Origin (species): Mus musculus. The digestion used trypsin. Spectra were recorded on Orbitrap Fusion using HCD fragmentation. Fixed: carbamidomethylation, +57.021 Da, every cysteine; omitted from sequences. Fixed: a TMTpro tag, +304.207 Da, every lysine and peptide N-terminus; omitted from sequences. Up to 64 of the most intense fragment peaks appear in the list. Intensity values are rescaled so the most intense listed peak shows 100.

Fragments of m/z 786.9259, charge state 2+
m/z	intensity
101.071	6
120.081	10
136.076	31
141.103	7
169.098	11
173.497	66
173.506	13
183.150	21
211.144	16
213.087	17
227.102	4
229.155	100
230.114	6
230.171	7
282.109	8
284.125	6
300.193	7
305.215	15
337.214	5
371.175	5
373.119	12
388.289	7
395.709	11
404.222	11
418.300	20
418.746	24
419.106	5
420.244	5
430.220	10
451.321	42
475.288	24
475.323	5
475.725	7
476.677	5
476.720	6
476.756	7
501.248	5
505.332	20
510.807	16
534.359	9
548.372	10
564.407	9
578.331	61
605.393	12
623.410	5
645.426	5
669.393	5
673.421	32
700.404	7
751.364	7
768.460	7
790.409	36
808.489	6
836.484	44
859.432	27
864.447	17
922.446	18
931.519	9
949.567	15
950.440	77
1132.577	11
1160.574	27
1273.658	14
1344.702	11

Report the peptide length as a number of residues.
It has 11 residues.

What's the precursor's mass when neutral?
Computed: 1571.837 Da. Method: (m/z − 1.00728) × 2.

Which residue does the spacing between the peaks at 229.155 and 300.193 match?
Measured gap 71.038 versus residue mass 71.037: a match to alanine (A).

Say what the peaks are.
{"211.144": "y2-H2O+", "229.155": "y2+", "300.193": "y3+", "305.215": "cleaved tag", "371.175": "internal CPL", "373.119": "internal CPD", "418.300": "b1+", "578.331": "b2+", "623.410": "y6+", "790.409": "b4+", "922.446": "a5+", "950.440": "b5+", "1132.577": "a7+", "1160.574": "b7+", "1273.658": "b8+", "1344.702": "b9+"}

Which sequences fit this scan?
LCPDCPLLAPL [almost certain, 99%]

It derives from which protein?
Alpha-2-HS-glycoprotein (AHSG, P12763, Bos taurus), residues 145 to 155.